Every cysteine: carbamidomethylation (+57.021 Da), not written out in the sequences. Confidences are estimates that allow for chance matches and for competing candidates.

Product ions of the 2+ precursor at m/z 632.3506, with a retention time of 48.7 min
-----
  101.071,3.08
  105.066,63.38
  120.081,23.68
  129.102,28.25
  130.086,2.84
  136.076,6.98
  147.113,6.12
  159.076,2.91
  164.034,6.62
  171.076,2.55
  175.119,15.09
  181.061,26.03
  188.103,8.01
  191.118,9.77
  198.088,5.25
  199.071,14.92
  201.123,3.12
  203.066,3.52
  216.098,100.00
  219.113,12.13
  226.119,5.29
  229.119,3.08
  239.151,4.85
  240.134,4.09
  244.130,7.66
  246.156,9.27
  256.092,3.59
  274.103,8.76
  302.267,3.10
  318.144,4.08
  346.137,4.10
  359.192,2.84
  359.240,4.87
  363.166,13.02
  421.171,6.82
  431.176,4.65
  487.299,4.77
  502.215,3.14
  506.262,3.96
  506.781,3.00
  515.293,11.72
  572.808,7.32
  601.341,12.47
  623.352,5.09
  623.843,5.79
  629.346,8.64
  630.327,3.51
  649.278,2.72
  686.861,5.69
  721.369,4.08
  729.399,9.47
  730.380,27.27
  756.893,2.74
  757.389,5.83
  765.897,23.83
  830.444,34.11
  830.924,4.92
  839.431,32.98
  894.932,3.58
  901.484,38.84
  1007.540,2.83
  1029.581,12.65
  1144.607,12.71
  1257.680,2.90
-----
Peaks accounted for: 147.113 is y1; 1007.540 is y9; 129.102 is y1-H2O; 130.086 is y1-NH3; 239.151 is b2-H2O; 240.134 is b2-NH3; 101.071 is a1; 623.352 is precursor-H2O++; 623.843 is precursor-NH3++; 136.076 is imm(Y)
Match: QKADDLVAYIK (60%) or another sequence or form (40%)

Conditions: The sample derives from Ectocarpus siliculosus. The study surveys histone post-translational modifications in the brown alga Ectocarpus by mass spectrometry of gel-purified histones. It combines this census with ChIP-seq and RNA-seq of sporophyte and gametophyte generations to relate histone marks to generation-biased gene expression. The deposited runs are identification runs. Sample details: strain: Ec32; material: histones from isolated nuclei; extract: acid-extracted histones, SDS-PAGE gel band, protease digest. The peptides result from digestion with trypsin. The peptide ions were fragmented by HCD; the mass spectrometer was Q Exactive HF-X.